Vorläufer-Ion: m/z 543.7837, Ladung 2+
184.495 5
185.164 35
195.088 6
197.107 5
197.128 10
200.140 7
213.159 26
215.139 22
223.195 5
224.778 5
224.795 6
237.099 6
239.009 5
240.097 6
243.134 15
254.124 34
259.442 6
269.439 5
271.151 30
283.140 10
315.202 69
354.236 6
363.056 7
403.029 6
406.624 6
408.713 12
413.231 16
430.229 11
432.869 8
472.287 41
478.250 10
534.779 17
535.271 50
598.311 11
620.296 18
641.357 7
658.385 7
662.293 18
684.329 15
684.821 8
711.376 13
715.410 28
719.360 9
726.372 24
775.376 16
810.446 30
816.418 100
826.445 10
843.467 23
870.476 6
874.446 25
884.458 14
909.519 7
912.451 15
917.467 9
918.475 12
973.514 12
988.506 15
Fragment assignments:
620.296 y5
719.360 y6
816.418 y7
408.713 y7++
271.151 b2
598.311 b5
726.372 b7
912.451 b8
478.250 y8-NH3++
254.124 b2-NH3
884.458 a8
534.779 parent-H2O++
535.271 parent-NH3++
Peptide call: NRPVMAGWR (secure, 99%)
Intensity explained: 36%; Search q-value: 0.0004; Protein: NmrA-like domain-containing protein (CT1084, Q8KDG6); Protein positions: 272-280; Taxon: Chlorobaculum tepidum; Measured neutral mass: 1085.553 Da
Probable second peptide in the scan: IVVIEM(+15.99)NPR [z=2] - b2 213.159, y5 662.293, y6 775.376, y7 874.446, y8 973.514

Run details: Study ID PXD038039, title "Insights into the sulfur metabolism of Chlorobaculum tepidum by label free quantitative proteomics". The sample derives from Chlorobaculum tepidum TLS. Sample details: material: whole cell lysate; time: 40 hours post incubation. Digestion was done with trypsin. Fragment ions were generated by HCD.